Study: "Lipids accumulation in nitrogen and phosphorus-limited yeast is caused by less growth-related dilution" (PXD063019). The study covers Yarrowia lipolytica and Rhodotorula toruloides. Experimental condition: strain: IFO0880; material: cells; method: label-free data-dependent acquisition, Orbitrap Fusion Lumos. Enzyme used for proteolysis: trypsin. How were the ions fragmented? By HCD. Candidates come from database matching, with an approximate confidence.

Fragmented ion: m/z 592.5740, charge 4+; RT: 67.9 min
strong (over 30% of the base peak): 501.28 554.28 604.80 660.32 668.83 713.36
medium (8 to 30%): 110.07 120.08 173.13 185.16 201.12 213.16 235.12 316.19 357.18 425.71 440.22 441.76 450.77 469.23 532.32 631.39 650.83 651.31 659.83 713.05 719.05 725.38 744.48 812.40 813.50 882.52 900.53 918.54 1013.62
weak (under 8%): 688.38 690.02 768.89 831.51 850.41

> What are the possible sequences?
VLPHALLSSLQTGLSHPDPATGR
Confidence: 0.99

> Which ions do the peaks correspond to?
110.07 = imm(H) | 173.13 = int. LS-CO | 185.16 = a2 | 201.12 = int. LS | 213.16 = b2 | 235.12 = int. PH | 357.18 = y7++ | 425.71 = y8++ | 450.77 = b9-H2O++ | 469.23 = y9++ | 501.28 = y5 | 532.32 = int. PHALL | 554.28 = y11++ | 604.80 = y12++ | 631.39 = b6 | 659.83 = y13-H2O++ | 660.32 = y13-NH3++ | 668.83 = y13++ | 713.36 = y7 | 719.05 = y21+++ | 725.38 = y14++ | 744.48 = b7 | 768.89 = y15++ | 812.40 = y16++ | 813.50 = b8-H2O | 831.51 = b8 | 850.41 = y8 | 900.53 = b9-H2O | 918.54 = b9 | 1013.62 = b10-H2O

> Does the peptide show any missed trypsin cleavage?
No.

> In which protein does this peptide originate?
BY PROTMAP: gi|647394802|emb|CDR36036.1| RHTO0S01e12772g1_1 [Rhodosporidium toruloides] (FGENESH: predicted gene_2.339, A0A0K3C6M6, Rhodotorula toruloides), residues 129 to 151; the same sequence is also encoded elsewhere (other genes: 2).